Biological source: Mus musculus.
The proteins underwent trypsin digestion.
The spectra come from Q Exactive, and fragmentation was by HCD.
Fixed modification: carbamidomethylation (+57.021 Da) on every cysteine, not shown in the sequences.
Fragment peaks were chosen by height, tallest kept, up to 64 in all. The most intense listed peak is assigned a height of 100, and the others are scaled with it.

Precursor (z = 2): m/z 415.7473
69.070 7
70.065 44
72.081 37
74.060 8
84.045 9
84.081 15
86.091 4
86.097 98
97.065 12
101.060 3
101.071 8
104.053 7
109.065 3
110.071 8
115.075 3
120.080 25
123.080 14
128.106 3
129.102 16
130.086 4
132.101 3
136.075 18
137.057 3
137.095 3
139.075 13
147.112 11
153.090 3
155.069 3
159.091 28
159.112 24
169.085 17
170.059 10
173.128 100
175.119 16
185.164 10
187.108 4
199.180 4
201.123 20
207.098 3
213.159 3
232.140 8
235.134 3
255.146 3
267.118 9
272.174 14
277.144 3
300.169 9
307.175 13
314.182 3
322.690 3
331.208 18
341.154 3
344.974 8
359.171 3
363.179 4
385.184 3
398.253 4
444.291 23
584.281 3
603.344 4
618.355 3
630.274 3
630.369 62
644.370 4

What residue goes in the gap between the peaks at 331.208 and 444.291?
They sit 113.083 apart, and that matches leucine or isoleucine (L/I) (residue mass 113.084).

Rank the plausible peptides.
1. TVWIVGR, probability 99%

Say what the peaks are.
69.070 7 n/a
70.065 44 n/a
72.081 37 immonium V
74.060 8 a1
84.045 9 n/a
84.081 15 n/a
86.091 4 n/a
86.097 98 immonium L/I
97.065 12 n/a
101.060 3 n/a
101.071 8 n/a
104.053 7 n/a
109.065 3 n/a
110.071 8 n/a
115.075 3 n/a
120.080 25 n/a
123.080 14 n/a
128.106 3 n/a
129.102 16 n/a
130.086 4 n/a
132.101 3 n/a
136.075 18 n/a
137.057 3 n/a
137.095 3 n/a
139.075 13 n/a
147.112 11 n/a
153.090 3 n/a
155.069 3 n/a
159.091 28 immonium W
159.112 24 n/a
169.085 17 n/a
170.059 10 n/a
173.128 100 a2
175.119 16 y1
185.164 10 internal-IV-CO
187.108 4 n/a
199.180 4 n/a
201.123 20 b2
207.098 3 n/a
213.159 3 internal-IV
232.140 8 y2
235.134 3 n/a
255.146 3 n/a
267.118 9 n/a
272.174 14 internal-WI-CO
277.144 3 n/a
300.169 9 internal-WI
307.175 13 y5-NH3++
314.182 3 y3-NH3
322.690 3 n/a
331.208 18 y3
341.154 3 n/a
344.974 8 n/a
359.171 3 n/a
363.179 4 n/a
385.184 3 n/a
398.253 4 n/a
444.291 23 y4
584.281 3 n/a
603.344 4 n/a
618.355 3 n/a
630.274 3 n/a
630.369 62 y5
644.370 4 n/a